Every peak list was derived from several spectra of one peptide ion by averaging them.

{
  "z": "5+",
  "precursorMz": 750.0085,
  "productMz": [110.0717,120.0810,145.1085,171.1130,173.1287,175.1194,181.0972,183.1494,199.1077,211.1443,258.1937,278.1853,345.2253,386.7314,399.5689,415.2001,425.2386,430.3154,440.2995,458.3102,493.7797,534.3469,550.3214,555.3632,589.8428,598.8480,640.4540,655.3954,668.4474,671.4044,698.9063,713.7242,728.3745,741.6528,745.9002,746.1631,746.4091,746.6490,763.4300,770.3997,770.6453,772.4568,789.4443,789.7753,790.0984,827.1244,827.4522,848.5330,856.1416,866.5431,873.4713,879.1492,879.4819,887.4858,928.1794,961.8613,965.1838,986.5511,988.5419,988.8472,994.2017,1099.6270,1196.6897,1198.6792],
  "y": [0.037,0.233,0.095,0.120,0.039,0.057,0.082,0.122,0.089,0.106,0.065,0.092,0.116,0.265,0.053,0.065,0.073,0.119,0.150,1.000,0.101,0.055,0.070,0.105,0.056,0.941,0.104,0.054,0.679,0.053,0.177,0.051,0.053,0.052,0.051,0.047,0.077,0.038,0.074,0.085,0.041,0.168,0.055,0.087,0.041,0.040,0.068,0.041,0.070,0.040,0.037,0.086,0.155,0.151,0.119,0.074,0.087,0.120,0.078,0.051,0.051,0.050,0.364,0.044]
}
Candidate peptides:
- (itraq4)-ISLPLPTFS(ph)SLNLRETNLESLPLVDTHSK(itraq4)R [45%]
- (itraq4)-ISLPLPTFSS(ph)LNLRETNLESLPLVDTHSK(itraq4)R [35%]
- (itraq4)-ISLPLPTFSSLNLRET(ph)NLESLPLVDTHSK(itraq4)R [15%]
The site of the modification is ambiguous.
Protein match: Vimentin (Vim, P20152); Protein positions: 411-440; Protein's organism: Mus musculus
Labelled peaks, taking the likeliest candidate:
m/z 175.1194: y1
m/z 534.3469: y3
m/z 671.4044: y4
m/z 772.4568: y5
m/z 386.7314: y5^2
m/z 887.4858: y6
m/z 986.5511: y7
m/z 493.7797: y7^2
m/z 1099.6270: y8
m/z 550.3214: y8^2
m/z 1196.6897: y9
m/z 598.8480: y9^2
m/z 399.5689: y9^3
m/z 655.3954: y10^2
m/z 698.9063: y11^2
m/z 763.4300: y12^2
m/z 713.7242: y17^3
m/z 827.1244: y20^3
m/z 856.1416: y21^3
m/z 258.1937: b1
m/z 345.2253: b2
m/z 458.3102: b3
m/z 555.3632: b4
m/z 668.4474: b5
m/z 866.5431: b7
m/z 589.8428: y9-H2O^2
m/z 440.2995: b3-H2O
m/z 848.5330: b7-H2O
m/z 873.4713: b14-H2O^2
m/z 430.3154: a3
m/z 640.4540: a5
m/z 746.4091: precursor-H2O^5
m/z 171.1130: internal PT-CO
m/z 181.0972: internal PT-H2O
m/z 183.1494: internal LP-CO
m/z 199.1077: internal PT
m/z 211.1443: internal LP
m/z 425.2386: internal PLVD
m/z 110.0717: imm. H
m/z 120.0810: imm. F
m/z 145.1085: cleaved tag
m/z 827.4522: y20^3 iso1

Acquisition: Sample source (organism): Mus musculus. Fragmentation | HCD.